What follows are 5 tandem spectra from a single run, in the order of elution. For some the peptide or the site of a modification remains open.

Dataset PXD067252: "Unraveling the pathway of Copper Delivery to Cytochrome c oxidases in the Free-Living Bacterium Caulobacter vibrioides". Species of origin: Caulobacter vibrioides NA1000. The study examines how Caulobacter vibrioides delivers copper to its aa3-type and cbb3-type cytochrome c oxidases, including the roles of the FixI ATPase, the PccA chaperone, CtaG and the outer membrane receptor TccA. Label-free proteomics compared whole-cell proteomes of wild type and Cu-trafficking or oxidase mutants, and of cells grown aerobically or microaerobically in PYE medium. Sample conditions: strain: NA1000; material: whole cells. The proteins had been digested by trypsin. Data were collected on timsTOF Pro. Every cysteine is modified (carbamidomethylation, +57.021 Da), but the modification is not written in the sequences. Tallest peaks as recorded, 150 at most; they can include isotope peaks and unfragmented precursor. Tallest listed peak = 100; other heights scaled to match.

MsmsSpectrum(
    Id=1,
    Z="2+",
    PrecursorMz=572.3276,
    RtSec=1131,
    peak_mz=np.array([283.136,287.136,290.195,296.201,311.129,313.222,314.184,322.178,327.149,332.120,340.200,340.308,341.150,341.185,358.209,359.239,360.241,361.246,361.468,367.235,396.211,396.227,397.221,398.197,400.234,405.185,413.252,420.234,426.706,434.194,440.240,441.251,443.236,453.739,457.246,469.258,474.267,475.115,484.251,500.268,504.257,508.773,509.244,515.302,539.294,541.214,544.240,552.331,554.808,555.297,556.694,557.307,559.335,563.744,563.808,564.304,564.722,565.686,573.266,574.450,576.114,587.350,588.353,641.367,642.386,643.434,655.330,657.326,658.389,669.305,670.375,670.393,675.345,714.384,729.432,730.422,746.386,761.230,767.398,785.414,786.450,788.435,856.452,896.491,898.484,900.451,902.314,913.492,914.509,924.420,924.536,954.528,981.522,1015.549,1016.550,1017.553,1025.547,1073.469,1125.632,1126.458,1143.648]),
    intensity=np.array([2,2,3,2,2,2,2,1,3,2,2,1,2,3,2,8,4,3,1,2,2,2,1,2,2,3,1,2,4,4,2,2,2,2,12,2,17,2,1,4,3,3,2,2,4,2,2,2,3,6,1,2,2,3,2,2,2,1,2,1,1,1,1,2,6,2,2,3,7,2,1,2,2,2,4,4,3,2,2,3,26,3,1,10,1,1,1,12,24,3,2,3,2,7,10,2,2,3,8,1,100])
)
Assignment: KTQGAAIN[Deamidated]ALR (confidence 99%)
Precursor mass error: -0.1 ppm
Explained intensity: 55%
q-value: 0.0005
Measured neutral mass: 1142.641 Da
Annotation: 359.24 y3, 474.27 y4, 587.35 y5, 658.39 y6, 729.43 y7, 786.45 y8, 914.51 y9, 1015.55 y10, 358.21 b3, 557.31 b6, 670.39 b7, 785.41 b8, 856.45 b9, 457.25 y4-NH3, 641.37 y6-NH3, 340.20 b3-H2O, 341.19 b3-NH3, 397.22 b4-H2O, 398.20 b4-NH3, 539.29 b6-H2O, 767.40 b8-H2O, 563.81 parent-NH3++, 1143.65 parent, 287.14 int(TQG), 564.30 parent-NH3++ isotope

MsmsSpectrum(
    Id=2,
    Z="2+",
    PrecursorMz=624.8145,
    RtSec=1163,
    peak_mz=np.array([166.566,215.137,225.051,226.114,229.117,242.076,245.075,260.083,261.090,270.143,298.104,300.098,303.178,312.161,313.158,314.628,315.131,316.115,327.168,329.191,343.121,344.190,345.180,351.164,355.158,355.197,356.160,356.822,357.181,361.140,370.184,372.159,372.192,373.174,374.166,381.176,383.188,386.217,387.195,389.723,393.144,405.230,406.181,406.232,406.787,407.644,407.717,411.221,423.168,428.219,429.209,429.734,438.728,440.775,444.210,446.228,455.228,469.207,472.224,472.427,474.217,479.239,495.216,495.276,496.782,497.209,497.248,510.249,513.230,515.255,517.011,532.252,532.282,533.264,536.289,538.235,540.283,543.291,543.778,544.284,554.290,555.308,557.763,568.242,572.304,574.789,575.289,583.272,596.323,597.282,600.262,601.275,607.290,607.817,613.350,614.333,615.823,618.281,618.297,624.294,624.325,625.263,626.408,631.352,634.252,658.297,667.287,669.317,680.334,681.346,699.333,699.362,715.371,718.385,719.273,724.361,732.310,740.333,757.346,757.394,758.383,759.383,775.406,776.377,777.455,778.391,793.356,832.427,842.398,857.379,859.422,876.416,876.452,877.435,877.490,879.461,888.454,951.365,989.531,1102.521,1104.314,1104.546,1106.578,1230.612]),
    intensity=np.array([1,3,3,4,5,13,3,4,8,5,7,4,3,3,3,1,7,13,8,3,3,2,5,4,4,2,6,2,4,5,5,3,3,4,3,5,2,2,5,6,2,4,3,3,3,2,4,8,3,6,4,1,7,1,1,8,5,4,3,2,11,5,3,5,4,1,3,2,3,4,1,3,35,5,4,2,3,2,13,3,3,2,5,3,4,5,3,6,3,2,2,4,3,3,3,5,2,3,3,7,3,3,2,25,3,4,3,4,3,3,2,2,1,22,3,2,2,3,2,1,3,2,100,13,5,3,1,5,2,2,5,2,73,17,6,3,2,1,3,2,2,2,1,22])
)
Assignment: GSN[Deamidated]LTGSVQTQR (confidence 98%)
Precursor mass error: +3.1 ppm
Explained intensity: 47%
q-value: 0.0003
Measured neutral mass: 1247.614 Da
Annotation: 303.18 y2, 532.28 y4, 631.35 y5, 718.39 y6, 775.41 y7, 876.45 y8, 438.73 y8++, 989.53 y9, 495.28 y9++, 1104.55 y10, 260.08 b3, 373.17 b4, 474.22 b5, 618.28 b7, 386.22 y3-H2O, 387.20 y3-NH3, 515.26 y4-NH3, 613.35 y5-H2O, 614.33 y5-NH3, 757.39 y7-H2O, 758.38 y7-NH3, 859.42 y8-NH3, 543.78 y10-H2O++, 242.08 b3-H2O, 355.16 b4-H2O, 513.23 b6-H2O, 600.26 b7-H2O, 699.33 b8-H2O, 345.18 a4, 215.14 int(LT), 229.12 int(N[Deamidated]L), 544.28 y10-H2O++ isotope, 759.38 y7-NH3 isotope

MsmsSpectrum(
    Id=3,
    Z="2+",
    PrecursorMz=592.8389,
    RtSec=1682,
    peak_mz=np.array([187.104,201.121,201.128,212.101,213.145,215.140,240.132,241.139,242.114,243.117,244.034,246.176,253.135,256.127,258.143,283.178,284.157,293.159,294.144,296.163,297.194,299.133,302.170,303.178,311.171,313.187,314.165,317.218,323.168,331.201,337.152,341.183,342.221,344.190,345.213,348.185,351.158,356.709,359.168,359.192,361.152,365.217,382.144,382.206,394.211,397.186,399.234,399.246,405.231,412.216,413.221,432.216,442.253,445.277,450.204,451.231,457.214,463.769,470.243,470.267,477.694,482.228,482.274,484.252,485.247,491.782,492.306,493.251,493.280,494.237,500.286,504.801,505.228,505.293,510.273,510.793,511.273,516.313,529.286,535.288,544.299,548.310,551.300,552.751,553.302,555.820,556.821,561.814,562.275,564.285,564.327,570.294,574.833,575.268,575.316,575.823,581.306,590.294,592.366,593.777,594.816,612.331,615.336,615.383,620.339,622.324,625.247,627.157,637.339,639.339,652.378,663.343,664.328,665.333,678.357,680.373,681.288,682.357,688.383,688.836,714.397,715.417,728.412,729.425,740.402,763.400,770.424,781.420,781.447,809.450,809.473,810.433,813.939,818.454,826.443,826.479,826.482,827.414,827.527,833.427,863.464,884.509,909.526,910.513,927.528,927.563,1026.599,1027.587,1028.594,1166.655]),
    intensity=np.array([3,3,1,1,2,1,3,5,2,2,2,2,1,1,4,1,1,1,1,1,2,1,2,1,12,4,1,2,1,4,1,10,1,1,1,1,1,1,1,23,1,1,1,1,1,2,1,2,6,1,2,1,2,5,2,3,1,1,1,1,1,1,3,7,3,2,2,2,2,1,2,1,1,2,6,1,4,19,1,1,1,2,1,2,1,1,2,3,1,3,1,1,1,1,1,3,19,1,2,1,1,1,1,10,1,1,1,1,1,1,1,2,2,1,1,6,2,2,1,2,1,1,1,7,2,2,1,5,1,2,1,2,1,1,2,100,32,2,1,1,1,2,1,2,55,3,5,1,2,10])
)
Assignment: GTVTPNVAQAVK (confidence 99%)
Precursor mass error: +6.0 ppm
Explained intensity: 56%
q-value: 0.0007
Measured neutral mass: 1183.663 Da
Annotation: 317.22 y3, 445.28 y4, 516.31 y5, 615.38 y6, 729.43 y7, 365.22 y7++, 826.48 y8, 927.53 y9, 1026.60 y10, 564.33 y11++, 258.14 b3, 359.19 b4, 570.29 b6, 740.40 b8, 356.71 y7-NH3++, 809.45 y8-NH3, 405.23 y8-NH3++, 909.53 y9-H2O, 910.51 y9-NH3, 504.80 y10-H2O++, 505.29 y10-NH3++, 555.82 y11-NH3++, 240.13 b3-H2O, 341.18 b4-H2O, 331.20 a4, 212.10 int(PN), 302.17 int(TVT), 311.17 int(PNV), 382.21 int(PNVA), 581.31 int(PNVAQA)

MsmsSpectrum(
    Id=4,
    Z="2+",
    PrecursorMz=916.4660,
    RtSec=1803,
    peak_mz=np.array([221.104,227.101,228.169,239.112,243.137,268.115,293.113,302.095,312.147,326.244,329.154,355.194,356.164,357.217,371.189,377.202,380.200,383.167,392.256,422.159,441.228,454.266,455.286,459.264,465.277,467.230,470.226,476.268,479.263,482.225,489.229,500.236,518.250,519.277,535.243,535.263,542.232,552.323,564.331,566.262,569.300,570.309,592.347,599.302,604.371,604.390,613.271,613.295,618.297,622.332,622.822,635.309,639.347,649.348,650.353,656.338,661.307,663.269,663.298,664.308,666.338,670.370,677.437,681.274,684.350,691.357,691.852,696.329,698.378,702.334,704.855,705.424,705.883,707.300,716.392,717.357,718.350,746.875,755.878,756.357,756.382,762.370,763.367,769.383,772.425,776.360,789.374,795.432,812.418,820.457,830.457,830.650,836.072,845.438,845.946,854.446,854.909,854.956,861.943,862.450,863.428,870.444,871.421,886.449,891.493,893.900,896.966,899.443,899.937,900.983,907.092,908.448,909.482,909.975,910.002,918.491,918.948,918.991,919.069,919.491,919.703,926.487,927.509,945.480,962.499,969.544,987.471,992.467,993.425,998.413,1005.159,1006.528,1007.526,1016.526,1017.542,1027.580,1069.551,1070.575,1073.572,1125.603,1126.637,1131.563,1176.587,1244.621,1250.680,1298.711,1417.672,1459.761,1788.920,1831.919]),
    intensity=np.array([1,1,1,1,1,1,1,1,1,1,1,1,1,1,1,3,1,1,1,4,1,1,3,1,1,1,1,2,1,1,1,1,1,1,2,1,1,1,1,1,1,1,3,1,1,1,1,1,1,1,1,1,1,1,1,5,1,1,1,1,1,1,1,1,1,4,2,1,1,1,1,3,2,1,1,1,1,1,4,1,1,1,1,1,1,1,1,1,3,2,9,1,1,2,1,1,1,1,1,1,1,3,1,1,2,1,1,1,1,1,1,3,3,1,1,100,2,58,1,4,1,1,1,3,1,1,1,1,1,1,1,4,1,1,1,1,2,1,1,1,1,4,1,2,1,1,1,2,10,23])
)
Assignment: YEELQ[Deamidated]VTVGRHGDSLK (confidence 25%); or YEELQVTVGR[Deamidated]HGDSLK (confidence 15%)
Same sequence; the site is what is uncertain.
Measured neutral mass: 1830.917 Da
Annotation (top candidate): 519.28 y5, 656.34 y6, 649.35 y12++, 705.88 y13++, 293.11 b2, 422.16 b3, 535.24 b4, 763.37 b6, 1176.59 b10, 1831.92 parent

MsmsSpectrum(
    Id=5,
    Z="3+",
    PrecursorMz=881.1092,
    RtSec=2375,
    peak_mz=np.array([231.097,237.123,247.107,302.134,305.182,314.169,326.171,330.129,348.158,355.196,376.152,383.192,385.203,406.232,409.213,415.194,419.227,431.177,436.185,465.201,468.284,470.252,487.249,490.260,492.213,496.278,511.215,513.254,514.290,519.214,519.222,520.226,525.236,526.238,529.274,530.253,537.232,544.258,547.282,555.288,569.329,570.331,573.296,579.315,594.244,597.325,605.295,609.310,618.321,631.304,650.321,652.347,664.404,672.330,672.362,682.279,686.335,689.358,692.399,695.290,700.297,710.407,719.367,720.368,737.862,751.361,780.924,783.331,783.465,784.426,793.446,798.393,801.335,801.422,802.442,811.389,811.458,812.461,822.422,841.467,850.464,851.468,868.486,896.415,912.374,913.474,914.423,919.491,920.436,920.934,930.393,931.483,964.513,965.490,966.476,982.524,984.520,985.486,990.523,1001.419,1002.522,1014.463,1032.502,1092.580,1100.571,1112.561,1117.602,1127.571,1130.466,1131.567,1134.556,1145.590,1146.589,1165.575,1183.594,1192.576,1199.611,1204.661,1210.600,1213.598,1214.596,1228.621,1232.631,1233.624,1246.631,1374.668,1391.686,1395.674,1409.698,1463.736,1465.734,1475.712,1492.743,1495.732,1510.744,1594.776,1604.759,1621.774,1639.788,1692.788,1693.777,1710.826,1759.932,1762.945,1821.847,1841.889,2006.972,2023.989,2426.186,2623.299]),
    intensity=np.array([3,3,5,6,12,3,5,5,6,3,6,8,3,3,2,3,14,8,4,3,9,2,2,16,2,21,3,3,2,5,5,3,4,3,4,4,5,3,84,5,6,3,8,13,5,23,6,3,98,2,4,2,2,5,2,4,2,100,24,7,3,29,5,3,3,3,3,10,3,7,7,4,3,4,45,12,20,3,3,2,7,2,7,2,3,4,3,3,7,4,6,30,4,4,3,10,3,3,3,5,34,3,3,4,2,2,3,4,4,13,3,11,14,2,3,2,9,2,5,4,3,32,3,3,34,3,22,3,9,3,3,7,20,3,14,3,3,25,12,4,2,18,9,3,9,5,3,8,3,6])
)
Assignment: PVEGLTITGNYTYTEAELAAGANTGK (confidence 99%)
Precursor mass error: +5.3 ppm
Explained intensity: 74%
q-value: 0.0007
Measured neutral mass: 2640.306 Da
Annotation: 305.18 y3, 419.23 y4, 490.26 y5, 547.28 y6, 618.32 y7, 689.36 y8, 802.44 y9, 931.48 y10, 1002.52 y11, 1131.57 y12, 1395.67 y14, 326.17 b3, 383.19 b4, 496.28 b5, 597.33 b6, 710.41 b7, 811.46 b8, 868.49 b9, 982.52 b10, 1145.59 b11, 1246.63 b12, 1409.70 b13, 1510.74 b14, 1639.79 b15, 1710.83 b16, 2023.99 b19, 237.12 y5-NH3++, 529.27 y6-H2O, 530.25 y6-NH3, 672.33 y8-NH3, 784.43 y9-H2O, 913.47 y10-H2O, 984.52 y11-H2O, 985.49 y11-NH3, 579.32 b6-H2O, 692.40 b7-H2O, 793.45 b8-H2O, 850.46 b9-H2O, 964.51 b10-H2O, 965.49 b10-NH3, 1127.57 b11-H2O, 1228.62 b12-H2O, 1391.69 b13-H2O, 1492.74 b14-H2O, 1621.77 b15-H2O, 1821.85 b17-H2O, 2006.97 b19-NH3, 355.20 a4, 468.28 a5, 569.33 a6, 783.47 a8, 231.10 int(TE), 302.13 int(TEA), 314.17 int(AEL), 330.13 int(EAE), 431.18 int(TEAE), 436.19 int(TGNY), 465.20 int(YTEA), 570.33 a6 isotope, 812.46 b8 isotope, 851.47 b9-H2O isotope, 1146.59 b11 isotope